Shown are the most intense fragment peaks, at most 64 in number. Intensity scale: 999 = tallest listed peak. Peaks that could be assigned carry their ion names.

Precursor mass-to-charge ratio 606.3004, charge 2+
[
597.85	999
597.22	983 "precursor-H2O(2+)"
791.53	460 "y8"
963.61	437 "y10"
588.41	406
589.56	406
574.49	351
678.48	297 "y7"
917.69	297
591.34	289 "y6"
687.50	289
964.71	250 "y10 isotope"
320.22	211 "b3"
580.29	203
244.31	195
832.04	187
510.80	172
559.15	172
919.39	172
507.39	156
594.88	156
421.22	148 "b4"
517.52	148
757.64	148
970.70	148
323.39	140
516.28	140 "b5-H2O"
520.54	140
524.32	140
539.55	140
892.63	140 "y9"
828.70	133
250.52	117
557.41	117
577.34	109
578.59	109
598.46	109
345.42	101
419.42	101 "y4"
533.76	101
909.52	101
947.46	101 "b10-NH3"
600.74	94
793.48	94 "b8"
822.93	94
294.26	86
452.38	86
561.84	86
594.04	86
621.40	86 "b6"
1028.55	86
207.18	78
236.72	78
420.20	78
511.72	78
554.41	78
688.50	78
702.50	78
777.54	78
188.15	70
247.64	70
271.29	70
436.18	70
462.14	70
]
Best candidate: TM(ox)ATLSATGNTK 0.99
Mods: oxidation on M2; Molecular formula: C48H86N14O20S; Monoisotopic mass: 1210.5864 Da; Intensity explained: 33%; Bond coverage: 6 of 11; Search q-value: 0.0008; Order not fixed by the main ion series: T1-M2, A7-T8, G9-K12

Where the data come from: The study's record names Bathymodiolus thermophilus and Bathymodiolus azoricus. Sample details: material: gill tissue. The proteins underwent trypsin digestion. Fragment m/z values are accurate only to about 0.5.